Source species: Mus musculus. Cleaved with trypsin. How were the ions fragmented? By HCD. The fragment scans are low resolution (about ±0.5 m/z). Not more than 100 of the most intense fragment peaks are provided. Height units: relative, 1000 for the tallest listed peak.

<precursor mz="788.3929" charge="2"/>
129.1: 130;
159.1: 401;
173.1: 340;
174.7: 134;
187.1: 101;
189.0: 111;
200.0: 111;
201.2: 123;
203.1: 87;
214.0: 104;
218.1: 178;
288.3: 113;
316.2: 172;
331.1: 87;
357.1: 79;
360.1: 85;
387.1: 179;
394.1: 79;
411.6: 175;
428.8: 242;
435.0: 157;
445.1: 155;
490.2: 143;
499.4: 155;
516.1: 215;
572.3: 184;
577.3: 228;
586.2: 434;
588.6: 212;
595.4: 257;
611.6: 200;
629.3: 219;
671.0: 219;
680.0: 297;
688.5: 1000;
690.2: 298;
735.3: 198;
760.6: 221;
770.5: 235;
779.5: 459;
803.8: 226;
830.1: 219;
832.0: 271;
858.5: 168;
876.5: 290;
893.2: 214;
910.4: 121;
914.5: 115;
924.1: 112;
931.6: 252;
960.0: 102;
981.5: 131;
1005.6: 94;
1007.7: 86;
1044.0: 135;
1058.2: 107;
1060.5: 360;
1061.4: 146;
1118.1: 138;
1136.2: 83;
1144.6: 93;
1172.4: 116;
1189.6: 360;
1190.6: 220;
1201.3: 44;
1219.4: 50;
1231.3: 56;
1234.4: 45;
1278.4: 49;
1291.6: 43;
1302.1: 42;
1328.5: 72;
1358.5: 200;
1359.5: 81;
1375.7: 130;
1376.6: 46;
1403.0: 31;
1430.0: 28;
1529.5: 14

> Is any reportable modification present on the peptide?
None.

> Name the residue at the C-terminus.
Lysine, K.

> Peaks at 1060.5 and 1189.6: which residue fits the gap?
The two peaks differ by 129.1; this matches glutamate (E), residue mass 129.0.

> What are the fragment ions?
y2: 218.1
y6: 690.2
y8: 931.6
y9: 1060.5
y10: 1189.6
y10^2+: 595.4
y11: 1375.7
y11^2+: 688.5
b2: 201.2
b3: 387.1
b4: 516.1
b11: 1358.5
b12: 1430.0
y1-18: 129.1
y2-18: 200.0
y3-17: 316.2
y8-17: 914.5
y10-18^2+: 586.2
a2: 173.1
parent-18^2+: 779.5
imm W: 159.1
y9 13C: 1061.4
y10 13C: 1190.6
b11 13C: 1359.5
y11 13C: 1376.6

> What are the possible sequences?
1. SIWEEQINSRDAK	firm, 99%

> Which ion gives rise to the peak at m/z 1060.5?
m/z 1060.5 is due to y9, that is, the last 9 residues (EQINSRDAK), charge 1+.

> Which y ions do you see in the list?
y2, y6, y8, y9, y10 and y11.

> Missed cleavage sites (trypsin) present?
Cleavage did not occur after R10; the total is 1.

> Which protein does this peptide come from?
DnaJ homolog subfamily C member 10 (Dnajc10, Q9DC23), residues 757 to 769.